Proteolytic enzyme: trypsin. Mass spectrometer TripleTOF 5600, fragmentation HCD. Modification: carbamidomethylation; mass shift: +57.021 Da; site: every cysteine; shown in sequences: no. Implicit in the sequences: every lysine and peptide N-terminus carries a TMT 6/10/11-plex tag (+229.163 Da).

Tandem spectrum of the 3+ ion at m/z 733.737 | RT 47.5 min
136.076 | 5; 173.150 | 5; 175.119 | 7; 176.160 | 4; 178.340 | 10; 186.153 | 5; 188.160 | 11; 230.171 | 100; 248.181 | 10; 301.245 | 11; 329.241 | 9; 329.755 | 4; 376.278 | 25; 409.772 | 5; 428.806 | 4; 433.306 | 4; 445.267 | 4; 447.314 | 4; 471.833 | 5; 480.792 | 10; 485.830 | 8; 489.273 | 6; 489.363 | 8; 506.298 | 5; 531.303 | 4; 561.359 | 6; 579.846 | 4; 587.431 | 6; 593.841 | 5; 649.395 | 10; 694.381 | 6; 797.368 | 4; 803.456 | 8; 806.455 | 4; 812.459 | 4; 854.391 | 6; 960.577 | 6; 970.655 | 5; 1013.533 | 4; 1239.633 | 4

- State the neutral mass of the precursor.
  2198.189 Da, the result of (m/z minus 1.00728) times 3.

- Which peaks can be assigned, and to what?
  230.171 [intact tag] | 376.278 [y1] | 301.245 [a1] | 480.792 [b4^2] | 649.395 [y3] | 329.241 [b1] | 489.363 [y2] | 694.381 [b8^2] | 960.577 [b4] | 489.273 [b2] | 136.076 [immonium Y] | 593.841 [b6^2] | 812.459 [y4] | 1013.533 [y6] | 1239.633 [y8]

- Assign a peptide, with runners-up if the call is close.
  1. VCKNPESNYCLK | near certain

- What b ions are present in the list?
  b1, b2, b4, b6 and b8.

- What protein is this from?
  All-trans-retinol dehydrogenase [NAD(+)] ADH1B (ADH1B, P00325), residues 103 to 114.